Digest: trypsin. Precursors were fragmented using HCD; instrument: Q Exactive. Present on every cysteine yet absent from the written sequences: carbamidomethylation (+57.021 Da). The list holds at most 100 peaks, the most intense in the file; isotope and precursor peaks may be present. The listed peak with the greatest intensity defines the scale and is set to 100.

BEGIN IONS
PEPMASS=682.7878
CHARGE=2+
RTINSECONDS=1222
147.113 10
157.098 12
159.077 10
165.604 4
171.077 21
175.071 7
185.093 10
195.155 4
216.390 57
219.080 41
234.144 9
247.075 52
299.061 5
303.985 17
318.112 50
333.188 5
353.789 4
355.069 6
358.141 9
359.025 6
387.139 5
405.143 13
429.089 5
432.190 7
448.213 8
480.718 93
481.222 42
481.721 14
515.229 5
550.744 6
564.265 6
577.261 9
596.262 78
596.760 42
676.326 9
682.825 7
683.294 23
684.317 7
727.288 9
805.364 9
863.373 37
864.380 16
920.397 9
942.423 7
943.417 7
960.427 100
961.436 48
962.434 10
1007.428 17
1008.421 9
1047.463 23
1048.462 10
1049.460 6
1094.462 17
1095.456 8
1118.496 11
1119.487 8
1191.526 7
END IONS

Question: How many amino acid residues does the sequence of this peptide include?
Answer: It contains 13 residues.

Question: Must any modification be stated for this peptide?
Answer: None.

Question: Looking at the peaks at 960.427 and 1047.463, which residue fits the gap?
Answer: Gap 87.036: serine (S), residue mass 87.032.

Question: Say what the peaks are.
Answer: y1 = 147.113 | internal-SP-CO = 157.098 | internal-AS = 159.077 | internal-SP = 185.093 | a2 = 219.080 | y2 = 234.144 | b2 = 247.075 | b3 = 318.112 | b4 = 405.143 | y8++ = 432.190 | y9++ = 480.718 | y9++ 13C = 481.222 | y9++ 13C2 = 481.721 | y10-H2O++ = 515.229 | y11-H2O++ = 550.744 | y5 = 564.265 | y8 = 863.373 | y8 13C = 864.380 | y9-H2O = 942.423 | y9 = 960.427 | y9 13C = 961.436 | y9 13C2 = 962.434 | y10 = 1047.463 | y10 13C = 1048.462 | y10 13C2 = 1049.460 | y11 = 1118.496

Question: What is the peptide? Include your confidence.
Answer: DMASPPSDSNESK
P(correct): 0.99
Could also be: -

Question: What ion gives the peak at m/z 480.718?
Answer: The ion y9++ accounts for m/z 480.718: the last 9 residues (PPSDSNESK), charge 2+.

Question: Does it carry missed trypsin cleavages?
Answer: There are none.

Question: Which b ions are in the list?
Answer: b2, b3 and b4.

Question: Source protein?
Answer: SEC23-interacting protein (SEC23IP, A0AAA9TNE8), residues 700 to 712.